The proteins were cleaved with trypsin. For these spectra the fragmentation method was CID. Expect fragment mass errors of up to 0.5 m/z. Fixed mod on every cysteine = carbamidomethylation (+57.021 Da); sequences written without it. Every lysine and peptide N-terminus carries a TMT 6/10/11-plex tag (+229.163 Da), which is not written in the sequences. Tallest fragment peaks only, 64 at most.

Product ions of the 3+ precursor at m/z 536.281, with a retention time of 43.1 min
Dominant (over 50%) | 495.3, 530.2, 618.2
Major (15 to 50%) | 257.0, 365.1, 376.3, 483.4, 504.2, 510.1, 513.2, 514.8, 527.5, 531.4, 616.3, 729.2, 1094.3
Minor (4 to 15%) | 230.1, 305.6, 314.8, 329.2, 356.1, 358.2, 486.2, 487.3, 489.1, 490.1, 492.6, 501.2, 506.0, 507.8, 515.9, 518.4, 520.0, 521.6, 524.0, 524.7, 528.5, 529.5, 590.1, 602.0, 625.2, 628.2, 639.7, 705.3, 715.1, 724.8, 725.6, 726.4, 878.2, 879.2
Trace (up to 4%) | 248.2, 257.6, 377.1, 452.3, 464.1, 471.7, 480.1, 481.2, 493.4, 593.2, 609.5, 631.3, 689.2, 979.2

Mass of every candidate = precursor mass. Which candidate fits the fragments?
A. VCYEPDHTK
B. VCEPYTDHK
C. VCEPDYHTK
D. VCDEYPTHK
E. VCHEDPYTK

Option B: VCEPYTDHK.

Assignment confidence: 99%
Peak identities:
y2^2: 257.0
y3^2: 314.8
b1: 329.2
y4^2: 365.1
y1: 376.3
y1 13C: 377.1
y6-H2O^2: 486.2
b2: 489.1
b6^2: 490.1
y6^2: 495.3
y2: 513.2
p-H2O^3: 530.2
a3: 590.1
b8^2: 616.3
b3: 618.2
y3: 628.2
y8^2: 639.7
b4: 715.1
y4: 729.2
b5: 878.2
b5 13C: 879.2
b6: 979.2
b7: 1094.3